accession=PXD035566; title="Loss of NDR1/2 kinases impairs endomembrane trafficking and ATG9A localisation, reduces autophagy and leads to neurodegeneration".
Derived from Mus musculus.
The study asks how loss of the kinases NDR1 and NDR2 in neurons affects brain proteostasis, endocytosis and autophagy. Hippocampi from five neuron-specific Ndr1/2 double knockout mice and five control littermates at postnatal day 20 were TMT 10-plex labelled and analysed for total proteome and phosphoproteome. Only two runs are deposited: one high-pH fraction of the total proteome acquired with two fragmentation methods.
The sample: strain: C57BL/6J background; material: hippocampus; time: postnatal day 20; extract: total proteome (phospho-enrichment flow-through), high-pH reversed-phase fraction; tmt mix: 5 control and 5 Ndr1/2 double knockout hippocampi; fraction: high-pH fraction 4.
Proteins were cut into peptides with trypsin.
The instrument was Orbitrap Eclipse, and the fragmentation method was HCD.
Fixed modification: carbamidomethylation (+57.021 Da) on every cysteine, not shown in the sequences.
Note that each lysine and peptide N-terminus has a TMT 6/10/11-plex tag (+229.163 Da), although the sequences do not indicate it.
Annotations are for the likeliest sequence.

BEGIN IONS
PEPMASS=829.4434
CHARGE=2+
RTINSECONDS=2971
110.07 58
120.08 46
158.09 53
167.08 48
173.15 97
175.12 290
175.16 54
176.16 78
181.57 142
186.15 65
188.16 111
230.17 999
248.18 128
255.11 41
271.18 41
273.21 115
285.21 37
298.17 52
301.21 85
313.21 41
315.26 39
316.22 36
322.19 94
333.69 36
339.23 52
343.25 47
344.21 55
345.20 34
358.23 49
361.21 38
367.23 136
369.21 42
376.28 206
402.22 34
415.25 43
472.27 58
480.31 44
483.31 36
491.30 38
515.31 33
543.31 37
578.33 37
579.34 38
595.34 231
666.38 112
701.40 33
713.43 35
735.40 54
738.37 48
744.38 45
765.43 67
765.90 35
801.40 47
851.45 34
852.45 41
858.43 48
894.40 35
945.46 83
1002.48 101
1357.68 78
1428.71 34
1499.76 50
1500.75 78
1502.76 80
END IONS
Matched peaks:
- y1-NH3, 158.09
- y1, 175.12
- intact tag, 230.17
- y2-NH3, 271.18
- a1, 273.21
- b1, 301.21
- b2, 358.23
- int(PSAI), 369.21
- b3, 415.25
- b4, 472.27
- a5, 515.31
- b5, 543.31
- y7, 713.43
- b8, 744.38
- b9, 801.40
- b10, 858.43
- b11, 945.46
- b12, 1002.48
- y17, 1357.68
Sequences that fit:
* AGGGAGGSGGSGPSAILR - near certain, 99%
Modified residues: only the fixed ones; Chemical formula: C65[13C]4H117N22[15N]O24; Monoisotopic mass: 1656.8746 Da; Mass error: -1.4 ppm; Backbone bonds with an ion: 11 of 17; Neutral mass: 1656.872 Da; Order not shown by the fragments: G6-S8, P13-L17